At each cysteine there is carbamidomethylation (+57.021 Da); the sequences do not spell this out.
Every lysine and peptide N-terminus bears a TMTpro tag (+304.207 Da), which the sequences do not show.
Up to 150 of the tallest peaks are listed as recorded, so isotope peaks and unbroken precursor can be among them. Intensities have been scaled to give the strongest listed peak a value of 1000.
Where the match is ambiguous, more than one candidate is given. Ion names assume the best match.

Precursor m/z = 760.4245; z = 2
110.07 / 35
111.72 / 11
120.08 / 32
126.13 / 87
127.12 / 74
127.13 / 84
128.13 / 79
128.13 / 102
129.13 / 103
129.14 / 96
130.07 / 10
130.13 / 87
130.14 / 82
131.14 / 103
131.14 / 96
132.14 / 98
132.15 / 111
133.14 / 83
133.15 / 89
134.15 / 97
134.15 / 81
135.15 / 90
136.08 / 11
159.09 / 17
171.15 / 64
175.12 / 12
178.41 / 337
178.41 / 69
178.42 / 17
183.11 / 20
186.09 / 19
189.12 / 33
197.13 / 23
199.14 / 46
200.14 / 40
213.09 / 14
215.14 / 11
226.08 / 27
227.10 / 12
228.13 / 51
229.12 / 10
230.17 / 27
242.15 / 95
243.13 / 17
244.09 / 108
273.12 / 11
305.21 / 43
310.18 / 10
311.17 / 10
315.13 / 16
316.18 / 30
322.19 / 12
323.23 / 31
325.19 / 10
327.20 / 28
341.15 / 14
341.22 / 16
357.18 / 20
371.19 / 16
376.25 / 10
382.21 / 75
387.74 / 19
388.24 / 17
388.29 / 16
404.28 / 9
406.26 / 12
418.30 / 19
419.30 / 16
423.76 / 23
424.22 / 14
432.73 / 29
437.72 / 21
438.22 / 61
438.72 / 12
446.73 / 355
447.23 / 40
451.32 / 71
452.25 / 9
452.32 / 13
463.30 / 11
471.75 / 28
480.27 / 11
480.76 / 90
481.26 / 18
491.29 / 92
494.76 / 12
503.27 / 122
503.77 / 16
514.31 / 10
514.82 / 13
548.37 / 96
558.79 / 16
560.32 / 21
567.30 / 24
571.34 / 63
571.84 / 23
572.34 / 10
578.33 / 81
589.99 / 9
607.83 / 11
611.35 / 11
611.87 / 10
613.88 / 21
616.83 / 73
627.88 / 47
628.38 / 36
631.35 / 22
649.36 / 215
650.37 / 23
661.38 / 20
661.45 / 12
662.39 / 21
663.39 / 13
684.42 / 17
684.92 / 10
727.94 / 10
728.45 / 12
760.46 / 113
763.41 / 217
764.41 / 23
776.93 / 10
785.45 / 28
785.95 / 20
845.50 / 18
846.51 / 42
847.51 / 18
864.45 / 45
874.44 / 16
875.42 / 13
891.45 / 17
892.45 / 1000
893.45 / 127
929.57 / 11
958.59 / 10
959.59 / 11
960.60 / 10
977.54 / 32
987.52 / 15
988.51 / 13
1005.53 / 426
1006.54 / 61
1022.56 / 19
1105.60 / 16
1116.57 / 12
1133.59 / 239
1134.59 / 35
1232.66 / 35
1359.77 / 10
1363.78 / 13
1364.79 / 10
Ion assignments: 126.13: tag reporter, 127.12: tag reporter, 127.13: tag reporter, 128.13: tag reporter, 128.13: tag reporter, 129.13: tag reporter, 129.14: tag reporter, 130.13: tag reporter, 130.14: tag reporter, 131.14: tag reporter, 131.14: tag reporter, 132.14: tag reporter, 132.15: tag reporter, 133.14: tag reporter, 133.15: tag reporter, 134.15: tag reporter, 134.15: tag reporter, 135.15: tag reporter, 159.09: immonium W, 171.15: int VV-CO, 186.09: int AN, 189.12: y2, 199.14: int VV, 200.14: int QV-CO, 215.14: int EI-CO, 226.08: int NE-H2O, 228.13: int QV, 242.15: int IQ, 243.13: int EI, 244.09: int NE, 273.12: int SAN, 305.21: whole tag, 315.13: int ANE, 327.20: int QVV, 341.22: int IQV, 357.18: int NEI, 371.19: int EIQ, 463.30: a1, 491.29: b1, 560.32: b2-H2O, 578.33: b2, 631.35: b3-H2O, 649.36: b3, 650.37: b3 isotope, 763.41: b4, 764.41: b4 isotope, 864.45: a5, 874.44: b5-H2O, 875.42: b5-NH3, 892.45: b5, 893.45: b5 isotope, 977.54: a6, 987.52: b6-H2O, 988.51: b6-NH3, 1005.53: b6, 1006.54: b6 isotope, 1105.60: a7, 1116.57: b7-NH3, 1133.59: b7, 1134.59: b7 isotope, 1232.66: b8
Peptide: WSANEIQVVVA (0.99)
Elemental formula: C63[13C]7H111N15[15N]2O20
Calculated monoisotopic mass: 1518.8367 Da
Precursor mass error: -1.5 ppm
Matched intensity: 64%
Bonds covered: 9 of 10
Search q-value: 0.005
Taxon: Homo sapiens
Precursor neutral mass: 1518.834 Da
Residues whose order the peaks leave open: V10-A11

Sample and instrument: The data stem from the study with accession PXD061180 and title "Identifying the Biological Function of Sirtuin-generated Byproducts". Organism(s): Homo sapiens. Experimental condition: strain: HCT116; material: cell lysate; extract: soluble fraction after 48-58 °C heat gradient; multiplexed treatments: water control, O-acetyl-ADP-ribose, ADP-ribose, nicotinamide, NAD, AMP (1 mM each). Digestion: trypsin. Recorded with HCD fragmentation (instrument: Orbitrap Fusion Lumos).